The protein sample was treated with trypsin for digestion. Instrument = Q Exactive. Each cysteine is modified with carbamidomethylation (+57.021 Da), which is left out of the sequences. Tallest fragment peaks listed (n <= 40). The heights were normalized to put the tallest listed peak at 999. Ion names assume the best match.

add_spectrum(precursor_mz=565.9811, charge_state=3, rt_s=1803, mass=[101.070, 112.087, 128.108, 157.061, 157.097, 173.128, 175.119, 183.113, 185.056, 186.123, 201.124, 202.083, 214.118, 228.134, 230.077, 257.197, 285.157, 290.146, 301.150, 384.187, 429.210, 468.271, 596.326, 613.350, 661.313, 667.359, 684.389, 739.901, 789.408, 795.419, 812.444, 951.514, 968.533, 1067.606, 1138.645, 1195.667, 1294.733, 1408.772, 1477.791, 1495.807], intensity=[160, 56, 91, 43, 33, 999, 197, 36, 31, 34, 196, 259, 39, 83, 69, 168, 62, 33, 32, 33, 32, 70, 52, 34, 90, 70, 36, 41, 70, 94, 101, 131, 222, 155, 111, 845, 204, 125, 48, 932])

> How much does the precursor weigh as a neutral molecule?
A neutral mass of 1694.921 Da follows from (m/z − 1.00728) × 3.

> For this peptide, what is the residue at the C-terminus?
Arginine (R).

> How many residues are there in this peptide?
It has 18 residues.

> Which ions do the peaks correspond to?
175.119 is y1+, 613.350 is y6+, 684.389 is y7+, 812.444 is y8+, 968.533 is y10+, 1067.606 is y11+, 1138.645 is y12+, 1195.667 is y13+, 1294.733 is y14+, 1408.772 is y15+, 1495.807 is y16+, 201.124 is b2+, 468.271 is y4-NH3+, 596.326 is y6-NH3+, 667.359 is y7-NH3+, 795.419 is y8-NH3+, 951.514 is y10-NH3+, 1477.791 is y16-H2O+, 739.901 is y16-NH3++, 183.113 is b2-H2O+, 384.187 is b4-H2O+, 173.128 is a2+, 157.097 is int VG, 186.123 is int NV-CO, 202.083 is int SN, 214.118 is int NV, 228.134 is int VQ, 285.157 is int GVQ, 301.150 is int VSN, 101.070 is immonium Q, 112.087 is immonium R-NH3

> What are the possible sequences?
TVSNVGAVGVQAGAPGRR, probability 0.99

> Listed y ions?
y1, y6, y7, y8, y10, y11, y12, y13, y14, y15 and y16.

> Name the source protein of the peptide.
Solute-binding protein family 5 domain-containing protein (TPHV1_70020, A0A0B7GZT4, Treponema phagedenis), residues 603 to 620; it is shared, with other genes numbering 1.

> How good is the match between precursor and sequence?
m/z calculated: 565.9798. Resulting error: +2.3 ppm.